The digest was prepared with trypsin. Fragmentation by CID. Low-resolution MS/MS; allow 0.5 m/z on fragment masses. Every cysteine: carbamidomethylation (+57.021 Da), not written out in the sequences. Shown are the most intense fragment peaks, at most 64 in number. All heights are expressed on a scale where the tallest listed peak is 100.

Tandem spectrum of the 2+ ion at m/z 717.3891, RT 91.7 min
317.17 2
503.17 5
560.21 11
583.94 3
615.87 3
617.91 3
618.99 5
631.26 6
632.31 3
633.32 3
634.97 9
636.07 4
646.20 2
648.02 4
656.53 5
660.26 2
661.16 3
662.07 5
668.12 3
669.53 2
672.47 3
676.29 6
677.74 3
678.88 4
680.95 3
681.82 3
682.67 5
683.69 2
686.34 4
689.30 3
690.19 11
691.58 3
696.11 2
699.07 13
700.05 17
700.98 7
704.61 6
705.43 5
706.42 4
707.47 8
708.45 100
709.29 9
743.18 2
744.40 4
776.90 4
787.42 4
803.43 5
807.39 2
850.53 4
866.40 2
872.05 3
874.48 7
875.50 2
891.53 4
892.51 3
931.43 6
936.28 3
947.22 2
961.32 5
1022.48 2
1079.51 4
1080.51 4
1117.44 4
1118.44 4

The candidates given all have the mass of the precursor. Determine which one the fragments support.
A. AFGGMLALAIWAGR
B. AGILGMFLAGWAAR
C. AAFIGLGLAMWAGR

It's B: AGILGMFLAGWAAR. b and y ions matched in the spectrum: 2 for A, 14 for B and 4 for C.

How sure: confident, 99%
Labelled peaks: y3 = 317.17, y4 = 503.17, y5 = 560.21, y6 = 631.26, y7 = 744.40, y9 = 1022.48, y10 = 1079.51, b7 = 690.19, b8 = 803.43, b10 = 931.43, b11 = 1117.44, parent-H2O++ = 708.45, y6 13C = 632.31, y10 13C = 1080.51